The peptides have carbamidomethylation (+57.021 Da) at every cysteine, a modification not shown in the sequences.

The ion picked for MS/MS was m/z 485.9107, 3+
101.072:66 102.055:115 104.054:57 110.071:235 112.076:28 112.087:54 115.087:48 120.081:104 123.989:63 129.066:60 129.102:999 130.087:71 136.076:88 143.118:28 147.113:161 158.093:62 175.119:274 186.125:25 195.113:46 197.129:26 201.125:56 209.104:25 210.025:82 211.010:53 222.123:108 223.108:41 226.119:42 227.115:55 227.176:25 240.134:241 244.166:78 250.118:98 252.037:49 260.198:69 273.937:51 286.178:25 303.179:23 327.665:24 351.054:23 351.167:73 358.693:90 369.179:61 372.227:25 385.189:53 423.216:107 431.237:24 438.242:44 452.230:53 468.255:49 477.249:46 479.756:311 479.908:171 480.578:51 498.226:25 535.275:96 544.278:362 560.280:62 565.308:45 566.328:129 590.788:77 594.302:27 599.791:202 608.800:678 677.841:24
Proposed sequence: (-17.03)-QKEELEREQQR
How sure: 0.99
Formula: C59H98N20O23
Calculated mass: 1454.7114 Da
Matched intensity: 49%
From protein: Biogenesis of lysosome-related organelles complex 1 subunit 6 (BLOC1S6, Q9UL45)
Residues: 144-154
Species: Homo sapiens
Assigned peaks: y9++ at 608.800, y8++ at 544.278, y7++ at 479.756, y1 at 175.119, b2 at 240.134, y9-H2O++ at 599.791, prec-H2O+++ at 479.908, imm(E) at 102.055, b2-H2O at 222.123, y6++ at 423.216, y8-H2O++ at 535.275, y5++ at 358.693, b3-H2O at 351.167, imm(Q) at 101.072, y1-NH3 at 158.093, y4 at 560.280, b3 at 369.179, imm(R-NH3) at 112.087, b2-NH3 at 223.108, b4 at 498.226, y3 at 431.237, y2 at 303.179

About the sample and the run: This one is from Homo sapiens. Sample details: strain: primary erythroid progenitor (CFU-E) cells; material: whole cell lysate; clinical group: healthy donor; treatment: unstimulated, growth factor deprived; method: label-free LC-MS/MS, Q Exactive. The proteins underwent trypsin digestion. The fragmentation method was HCD.